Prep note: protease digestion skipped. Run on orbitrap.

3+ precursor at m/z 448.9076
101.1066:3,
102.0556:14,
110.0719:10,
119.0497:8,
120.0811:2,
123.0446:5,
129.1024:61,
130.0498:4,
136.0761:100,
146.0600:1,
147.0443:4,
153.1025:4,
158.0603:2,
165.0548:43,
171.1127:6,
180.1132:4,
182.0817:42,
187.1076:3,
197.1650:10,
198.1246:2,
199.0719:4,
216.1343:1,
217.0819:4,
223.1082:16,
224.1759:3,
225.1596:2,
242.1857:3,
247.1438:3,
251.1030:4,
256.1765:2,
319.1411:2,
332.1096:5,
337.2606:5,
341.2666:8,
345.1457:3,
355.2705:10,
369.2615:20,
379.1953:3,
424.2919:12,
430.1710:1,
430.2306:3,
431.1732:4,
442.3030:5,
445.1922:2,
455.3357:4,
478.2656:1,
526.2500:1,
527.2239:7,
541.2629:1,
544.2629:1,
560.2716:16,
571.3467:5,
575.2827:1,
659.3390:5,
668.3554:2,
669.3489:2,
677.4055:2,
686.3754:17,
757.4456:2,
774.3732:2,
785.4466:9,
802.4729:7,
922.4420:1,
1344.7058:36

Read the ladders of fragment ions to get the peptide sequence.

The neutral mass is 1343.701 Da for the 3+ precursor at m/z 448.9076.

The y ions, taken from the C-terminus, build up from water plus a proton (19.018):
y1 182.0817: +163.0639 = Y
y2 345.1457: +163.0640 = Y
y4 560.2716: +215.1259 = a gap that fits K + S (order open)
y5 659.3390: +99.0674 = V
y6 774.3732: +115.0342 = D
Final y -> MH+: 570.34 = a stretch of undetermined residues

Stepping through the b ions from the N-terminus, beginning from a proton (1.007):
b2 242.1857: +241.1784 = a gap that fits K + L/I (order open)
b3 355.2705: +113.0848 = L/I
b4 442.3030: +87.0325 = S
b5 571.3467: +129.0437 = E
b6 686.3754: +115.0287 = D
b7 785.4466: +99.0712 = V

What the steps support is [gap 241.1784]LSEDV[gap 215.1259]YY; they leave the rest open. L is written for L/I.

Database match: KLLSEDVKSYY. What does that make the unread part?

241.1784: KL, 241.179 by calculation
215.1259: KS, 215.127 by calculation
The peptide's calculated mass is 1343.697 Da.

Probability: 99%
Peak labels: a(1) = 101.1066; imm. E = 102.0556; imm. Y = 136.0761; y(1) = 182.0817; int. KS-H2O = 198.1246; int. SE-H2O = 199.0719; int. KS = 216.1343; int. SE = 217.0819; int. SY-CO = 223.1082; b(2)-H2O = 224.1759; b(2)-NH3 = 225.1596; b(2) = 242.1857; int. SY = 251.1030; int. SED = 332.1096; b(3)-H2O = 337.2606; y(2) = 345.1457; b(3) = 355.2705; b(4)-H2O = 424.2919; int. DVKS = 430.2306; b(4) = 442.3030; int. LSED = 445.1922; int. VKSY = 478.2656; y(4) = 560.2716; b(5) = 571.3467; y(5) = 659.3390; b(6)-H2O = 668.3554; b(6)-NH3 = 669.3489; b(6) = 686.3754; a(7) = 757.4456; y(6) = 774.3732; b(7) = 785.4466; precursor = 1344.7058